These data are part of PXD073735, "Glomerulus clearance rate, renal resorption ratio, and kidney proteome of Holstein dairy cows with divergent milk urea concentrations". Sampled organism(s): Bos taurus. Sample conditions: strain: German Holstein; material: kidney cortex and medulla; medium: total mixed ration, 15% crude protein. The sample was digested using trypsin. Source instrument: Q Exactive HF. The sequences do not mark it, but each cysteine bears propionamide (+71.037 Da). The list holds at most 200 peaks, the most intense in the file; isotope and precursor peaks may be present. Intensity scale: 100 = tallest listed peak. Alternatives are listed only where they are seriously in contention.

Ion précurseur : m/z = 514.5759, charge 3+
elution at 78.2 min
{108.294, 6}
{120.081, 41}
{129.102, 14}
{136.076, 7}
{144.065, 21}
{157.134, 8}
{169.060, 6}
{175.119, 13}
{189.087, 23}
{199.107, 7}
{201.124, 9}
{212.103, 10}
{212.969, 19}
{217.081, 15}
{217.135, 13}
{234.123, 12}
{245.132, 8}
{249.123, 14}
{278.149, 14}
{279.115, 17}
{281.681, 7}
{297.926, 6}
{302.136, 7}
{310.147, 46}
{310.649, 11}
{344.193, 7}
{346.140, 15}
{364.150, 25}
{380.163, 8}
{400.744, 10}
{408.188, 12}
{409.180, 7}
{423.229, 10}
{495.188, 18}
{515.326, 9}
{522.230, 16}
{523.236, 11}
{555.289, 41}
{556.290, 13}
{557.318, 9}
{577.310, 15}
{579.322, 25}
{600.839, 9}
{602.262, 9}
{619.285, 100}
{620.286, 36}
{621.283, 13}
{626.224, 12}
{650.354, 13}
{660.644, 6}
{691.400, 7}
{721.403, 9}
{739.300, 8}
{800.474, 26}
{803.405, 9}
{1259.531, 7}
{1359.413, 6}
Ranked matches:
1) DTFMMIALPNM[Oxidation]NK - 99%
Modified residues: oxidation on M11
Elemental formula: C66H108N16O20S3
Calculated monoisotopic mass: 1540.7088 Da
Precursor mass error: -1.9 ppm
Matched intensity: 65%
From protein: Kynurenine 3-monooxygenase (KMO, A0A3Q1M294)
Location: 219-231
Organism: Bos taurus
Fragment ions: y3 408.188, y4 522.230, y5 619.285, y5 2+ 310.147, y7 803.405, b2 217.081, b3 364.150, b4 495.188, b5 626.224, b6 739.300, y1-H2O 129.102, y3-CH4SO 344.193, y5-CH4SO 555.289, y5-NH3 602.262, y5-CH4SO 2+ 278.149, b3-H2O 346.140, a2 189.087, int(PN) 212.103, int(MI-CO) 217.135, int(MI) 245.132, int(TF) 249.123, int(FM) 279.115, int(TFM) 380.163, int(FMMI) 523.236, immonium F 120.081, y5 2+ isotope 310.649, y5-CH4SO isotope 556.290, y5 isotope 620.286